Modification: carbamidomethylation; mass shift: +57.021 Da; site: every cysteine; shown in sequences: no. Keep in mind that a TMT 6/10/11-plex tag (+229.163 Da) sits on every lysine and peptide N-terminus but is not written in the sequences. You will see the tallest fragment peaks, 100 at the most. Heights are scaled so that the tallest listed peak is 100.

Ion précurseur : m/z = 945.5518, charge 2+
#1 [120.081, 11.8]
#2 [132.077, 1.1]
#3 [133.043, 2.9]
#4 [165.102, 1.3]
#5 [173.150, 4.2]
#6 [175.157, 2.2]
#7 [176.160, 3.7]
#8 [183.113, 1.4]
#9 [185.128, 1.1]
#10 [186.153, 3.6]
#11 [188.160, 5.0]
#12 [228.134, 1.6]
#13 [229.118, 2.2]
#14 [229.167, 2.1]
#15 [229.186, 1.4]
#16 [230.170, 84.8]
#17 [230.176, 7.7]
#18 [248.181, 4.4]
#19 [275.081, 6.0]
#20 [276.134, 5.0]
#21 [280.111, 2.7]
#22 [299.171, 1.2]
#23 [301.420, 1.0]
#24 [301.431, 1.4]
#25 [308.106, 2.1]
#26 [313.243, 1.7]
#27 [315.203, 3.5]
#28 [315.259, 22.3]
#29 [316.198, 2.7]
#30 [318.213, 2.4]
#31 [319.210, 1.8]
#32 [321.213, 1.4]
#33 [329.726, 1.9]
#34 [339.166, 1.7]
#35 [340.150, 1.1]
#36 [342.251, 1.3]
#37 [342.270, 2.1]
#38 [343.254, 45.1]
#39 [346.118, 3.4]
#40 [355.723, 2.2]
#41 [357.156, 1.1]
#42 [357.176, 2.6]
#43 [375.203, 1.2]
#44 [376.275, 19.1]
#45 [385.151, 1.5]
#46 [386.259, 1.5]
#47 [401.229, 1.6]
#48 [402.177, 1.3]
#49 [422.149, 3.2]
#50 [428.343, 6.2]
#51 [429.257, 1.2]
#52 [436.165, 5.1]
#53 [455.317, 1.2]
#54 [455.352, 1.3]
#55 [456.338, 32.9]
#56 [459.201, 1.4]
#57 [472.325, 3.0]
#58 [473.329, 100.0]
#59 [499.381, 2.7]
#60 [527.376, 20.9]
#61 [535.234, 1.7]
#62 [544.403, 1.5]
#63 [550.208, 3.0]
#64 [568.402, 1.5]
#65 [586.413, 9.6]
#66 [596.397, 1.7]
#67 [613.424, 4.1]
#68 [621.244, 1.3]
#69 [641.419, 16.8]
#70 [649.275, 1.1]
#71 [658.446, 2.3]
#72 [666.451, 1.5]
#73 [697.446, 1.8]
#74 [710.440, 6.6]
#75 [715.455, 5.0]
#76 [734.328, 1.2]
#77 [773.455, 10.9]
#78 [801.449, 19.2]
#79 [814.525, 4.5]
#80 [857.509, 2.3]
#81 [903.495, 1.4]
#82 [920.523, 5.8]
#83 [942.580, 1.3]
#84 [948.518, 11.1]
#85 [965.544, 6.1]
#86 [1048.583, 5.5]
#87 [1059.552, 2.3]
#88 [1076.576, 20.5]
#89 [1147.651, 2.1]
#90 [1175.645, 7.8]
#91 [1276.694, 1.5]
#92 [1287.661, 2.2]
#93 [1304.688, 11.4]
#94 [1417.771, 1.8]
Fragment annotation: 376.275 -> y1 +K, 473.329 -> y2 +P, 586.413 -> y3 +I, 715.455 -> y4 +E, 814.525 -> y5 +V, 942.580 -> y6 +Q, 343.254 -> b1 +L, 456.338 -> b2 +L, 527.376 -> b3 +A, 641.419 -> b4 +N, 801.449 -> b5 +C, 948.518 -> b6 +F, 1076.576 -> b7 +Q, 1175.645 -> b8 +V, 1304.688 -> b9 +E, 1417.771 -> b10 +I, 455.317 -> y2-H2O, 568.402 -> y3-H2O, 697.446 -> y4-H2O, 1059.552 -> b7-NH3, 1287.661 -> b9-NH3, 315.259 -> a1, 428.343 -> a2, 499.381 -> a3, 613.424 -> a4, 773.455 -> a5, 920.523 -> a6, 1048.583 -> a7, 1147.651 -> a8, 1276.694 -> a9, 185.128 -> int LA, 228.134 -> int QV, 229.118 -> int VE, 275.081 -> int NC, 276.134 -> int FQ, 280.111 -> int CF-CO, 299.171 -> int LAN, 308.106 -> int CF, 339.166 -> int QVE-H2O, 346.118 -> int ANC, 357.176 -> int QVE, 375.203 -> int FQV, 422.149 -> int NCF, 436.165 -> int CFQ, 459.201 -> int LANC, 535.234 -> int CFQV, 550.208 -> int NCFQ, 120.081 -> imm(F), 133.043 -> imm(C(cam)), 230.170 -> tag ion
Potential peptides: {"LLANCFQVEIPK": "99%"}
Error: +2.1 ppm; Share of listed intensity explained: 84%; Bonds covered: 11 of 11; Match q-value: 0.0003; Protein: Protein argonaute-3 (Ago3, Q8CJF9); Observed mass: 1889.089 Da

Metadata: Derived from Mus musculus. Protease for the digest: trypsin. Acquisition details: instrument Q Exactive HF, fragmentation HCD.